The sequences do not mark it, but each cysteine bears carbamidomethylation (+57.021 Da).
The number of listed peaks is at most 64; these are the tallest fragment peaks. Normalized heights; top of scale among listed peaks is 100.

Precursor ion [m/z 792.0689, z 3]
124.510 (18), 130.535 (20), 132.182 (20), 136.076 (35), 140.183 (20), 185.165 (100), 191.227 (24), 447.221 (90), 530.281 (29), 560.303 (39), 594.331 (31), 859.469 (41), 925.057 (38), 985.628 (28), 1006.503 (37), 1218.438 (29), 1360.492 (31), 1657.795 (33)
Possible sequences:
1. VLPTDHVVSQYEFDALLGADGK: low
Neutral mass: 2373.185 Da
Annotation: 447.221 -> y5+; 560.303 -> y6+; 859.469 -> y9+; 1006.503 -> y10+; 530.281 -> b10-NH3++; 185.165 -> a2+; 136.076 -> immonium Y

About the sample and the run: Species listed for the study: Spodoptera frugiperda and Trichoplusia ni. Recorded for this sample: strain: High Five; material: cells; extract: tryptic peptides, high pH reversed-phase prefractionated; method: MaxQuant Andromeda peak list, HCD FTMS. The digestion used trypsin. Fragment m/z values are singly charged equivalents where a charge could be assigned, and as recorded otherwise.